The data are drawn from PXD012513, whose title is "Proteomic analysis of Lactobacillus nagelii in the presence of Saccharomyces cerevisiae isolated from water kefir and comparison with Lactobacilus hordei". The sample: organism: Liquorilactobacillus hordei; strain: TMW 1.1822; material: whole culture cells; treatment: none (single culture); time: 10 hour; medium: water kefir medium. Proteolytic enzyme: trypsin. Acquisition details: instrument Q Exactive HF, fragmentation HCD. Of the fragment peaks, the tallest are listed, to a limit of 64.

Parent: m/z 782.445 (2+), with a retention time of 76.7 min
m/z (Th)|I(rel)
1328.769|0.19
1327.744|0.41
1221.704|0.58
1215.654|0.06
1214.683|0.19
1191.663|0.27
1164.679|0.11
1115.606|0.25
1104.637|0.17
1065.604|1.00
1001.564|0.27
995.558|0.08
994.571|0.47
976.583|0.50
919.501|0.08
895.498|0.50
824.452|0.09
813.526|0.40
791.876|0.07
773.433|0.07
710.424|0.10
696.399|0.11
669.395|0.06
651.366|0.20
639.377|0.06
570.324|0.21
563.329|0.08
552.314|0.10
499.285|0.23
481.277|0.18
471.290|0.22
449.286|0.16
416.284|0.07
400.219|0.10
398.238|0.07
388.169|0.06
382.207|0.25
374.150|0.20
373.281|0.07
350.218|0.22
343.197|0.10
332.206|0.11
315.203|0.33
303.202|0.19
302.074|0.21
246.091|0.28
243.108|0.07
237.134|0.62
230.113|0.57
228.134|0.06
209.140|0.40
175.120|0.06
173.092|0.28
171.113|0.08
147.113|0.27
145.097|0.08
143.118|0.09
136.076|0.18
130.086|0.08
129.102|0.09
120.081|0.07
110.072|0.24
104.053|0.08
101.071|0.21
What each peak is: 147.113 y1; 373.281 y3; 639.377 y5; 710.424 y6; 824.452 y7; 895.498 y8; 994.571 y9; 1065.604 y10; 1164.679 y11; 1221.704 y12; 696.399 y14^2; 173.092 b2; 230.113 b3; 343.197 b4; 400.219 b5; 499.285 b6; 570.324 b7; 669.395 b8; 129.102 y1-H2O; 130.086 y1-NH3; 382.207 b5-H2O; 481.277 b6-H2O; 552.314 b7-H2O; 145.097 a2; 315.203 a4; 471.290 a6; 773.433 precursor-H2O^2; 143.118 int GL-CO; 171.113 int GL; 228.134 int GLG; 110.072 imm. H
Leading candidate: TAGLGVAVANAHELIK [0.99]
Chemical formula: C69H118N20O21 | Calculated monoisotopic mass: 1562.8780 Da | Bonds covered: 12 of 15 | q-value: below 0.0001 | Protein: HAD family hydrolase (BSQ49_00970, A0A3Q8CC13) | Residues: 231-246 | Taxon: Liquorilactobacillus hordei | Neutral mass: 1562.875 Da | Stretches of unproven order: T1-A2, H12-E13
Looks chimeric with: HVLVNPTILSESVR/2 at m/z 782.45, with 175.120 y1; 237.134 b2; 350.218 b3; 449.286 b4; 563.329 b5; 1001.564 y9; 1115.606 y10